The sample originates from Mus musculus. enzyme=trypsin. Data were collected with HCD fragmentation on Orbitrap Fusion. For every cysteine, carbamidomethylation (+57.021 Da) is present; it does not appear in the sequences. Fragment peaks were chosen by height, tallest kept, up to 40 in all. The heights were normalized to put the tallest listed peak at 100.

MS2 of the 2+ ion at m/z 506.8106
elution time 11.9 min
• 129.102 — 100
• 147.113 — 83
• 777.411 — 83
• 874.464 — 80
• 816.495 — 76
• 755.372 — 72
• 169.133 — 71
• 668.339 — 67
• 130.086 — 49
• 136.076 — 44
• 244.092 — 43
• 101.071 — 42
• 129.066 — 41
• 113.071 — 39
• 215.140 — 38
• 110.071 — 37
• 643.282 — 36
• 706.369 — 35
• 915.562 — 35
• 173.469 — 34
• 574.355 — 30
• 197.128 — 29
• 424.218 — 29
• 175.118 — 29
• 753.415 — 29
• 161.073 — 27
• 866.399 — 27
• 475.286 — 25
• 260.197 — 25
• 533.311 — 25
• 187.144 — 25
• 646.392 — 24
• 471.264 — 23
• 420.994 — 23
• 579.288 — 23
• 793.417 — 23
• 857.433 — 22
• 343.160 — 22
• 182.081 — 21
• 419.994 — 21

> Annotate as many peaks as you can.
- 147.113: y1 +K
- 260.197: y2 +I
- 475.286: y4 +TN
- 574.355: y5 +V
- 816.495: y6 +K(gg)
- 915.562: y7 +V
- 197.128: b2 +PV
- 129.102: y1-H2O
- 130.086: y1-NH3
- 169.133: a2

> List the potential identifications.
PVK(gg)VTNIK
Probability correct: 99%
Other contenders: none